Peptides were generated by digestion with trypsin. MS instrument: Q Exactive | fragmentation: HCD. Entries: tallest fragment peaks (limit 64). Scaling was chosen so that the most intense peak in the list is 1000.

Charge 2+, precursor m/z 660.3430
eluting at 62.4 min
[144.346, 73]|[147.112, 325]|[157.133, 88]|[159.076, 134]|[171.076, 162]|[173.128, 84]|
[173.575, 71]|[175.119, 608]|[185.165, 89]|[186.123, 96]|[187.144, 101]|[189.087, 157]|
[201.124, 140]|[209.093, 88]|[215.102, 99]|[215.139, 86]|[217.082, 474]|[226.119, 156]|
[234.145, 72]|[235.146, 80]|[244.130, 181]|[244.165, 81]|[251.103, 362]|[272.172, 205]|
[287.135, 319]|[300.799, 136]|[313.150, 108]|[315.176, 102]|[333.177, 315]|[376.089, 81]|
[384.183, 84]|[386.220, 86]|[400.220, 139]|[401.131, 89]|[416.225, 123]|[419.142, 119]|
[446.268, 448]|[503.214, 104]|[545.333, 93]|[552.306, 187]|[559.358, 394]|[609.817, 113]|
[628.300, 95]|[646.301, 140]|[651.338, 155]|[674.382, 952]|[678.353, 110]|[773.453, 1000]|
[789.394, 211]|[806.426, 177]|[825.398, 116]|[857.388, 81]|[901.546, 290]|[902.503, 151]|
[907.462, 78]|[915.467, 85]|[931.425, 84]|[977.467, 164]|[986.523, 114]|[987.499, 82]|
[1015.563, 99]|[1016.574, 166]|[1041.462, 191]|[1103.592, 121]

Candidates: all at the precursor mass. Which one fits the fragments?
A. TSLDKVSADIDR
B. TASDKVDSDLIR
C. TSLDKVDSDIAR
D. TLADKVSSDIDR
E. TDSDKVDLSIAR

TDSDKVDLSIAR (E).

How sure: 0.99
What each peak is:
- int LS-28, 173.13
- y1, 175.12
- a2, 189.09
- int LS, 201.12
- int VD, 215.10
- b2, 217.08
- int DK, 244.13
- b4-18, 401.13
- b4, 419.14
- y4, 446.27
- y10^2+, 552.31
- y5, 559.36
- y11^2+, 609.82
- b6-18, 628.30
- b6, 646.30
- precursor-18^2+, 651.34
- y6, 674.38
- y7, 773.45
- b8-17, 857.39
- y8, 901.55
- y9, 1016.57